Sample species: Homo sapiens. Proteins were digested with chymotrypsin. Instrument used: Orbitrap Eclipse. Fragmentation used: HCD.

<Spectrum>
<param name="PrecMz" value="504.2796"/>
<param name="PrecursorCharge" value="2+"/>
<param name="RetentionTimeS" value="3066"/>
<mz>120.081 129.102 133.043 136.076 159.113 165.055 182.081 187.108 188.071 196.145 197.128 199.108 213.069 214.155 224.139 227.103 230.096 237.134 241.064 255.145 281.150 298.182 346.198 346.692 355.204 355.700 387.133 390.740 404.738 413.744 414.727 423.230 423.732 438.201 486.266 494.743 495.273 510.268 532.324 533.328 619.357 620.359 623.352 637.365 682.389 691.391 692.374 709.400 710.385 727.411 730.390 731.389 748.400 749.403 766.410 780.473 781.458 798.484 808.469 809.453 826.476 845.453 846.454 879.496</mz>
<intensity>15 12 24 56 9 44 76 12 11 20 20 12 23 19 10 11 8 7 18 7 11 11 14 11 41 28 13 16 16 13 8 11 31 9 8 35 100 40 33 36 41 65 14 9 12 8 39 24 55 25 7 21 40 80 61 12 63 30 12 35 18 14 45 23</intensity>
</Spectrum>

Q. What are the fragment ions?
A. immonium Y at 136.08 | internal SV-CO at 159.11 | y1 at 182.08 | internal SV at 187.11 | a2 at 214.16 | b2-H2O at 224.14 | b4-H2O²⁺ at 255.15 | y2 at 281.15 | b6-H2O²⁺ at 355.20 | b6-NH3²⁺ at 355.70 | b7-H2O²⁺ at 404.74 | b7²⁺ at 413.74 | internal ERIS at 486.27 | precursor-H2O²⁺ at 495.27 | b4-NH3 at 510.27 | y5-H2O at 619.36 | b5-NH3 at 623.35 | y5 at 637.37 | b6-H2O at 709.40 | b6-NH3 at 710.39 | b6 at 727.41 | y6-H2O at 748.40 | y6 at 766.41 | a7 at 798.48 | b7-H2O at 808.47 | b7-NH3 at 809.45 | b7 at 826.48 | y7 at 879.50

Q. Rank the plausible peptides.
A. QLERISVY [0.99]

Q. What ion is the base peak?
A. Peak at m/z 495.273, assigned precursor-H2O²⁺: the whole peptide after loss of water.

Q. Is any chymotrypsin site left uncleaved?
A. 1, after L2.

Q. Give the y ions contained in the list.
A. y1, y2, y5, y6 and y7.

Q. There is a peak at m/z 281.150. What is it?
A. The ion y2 gives the peak at m/z 281.150; it corresponds to the last 2 residues (VY), charge 1+.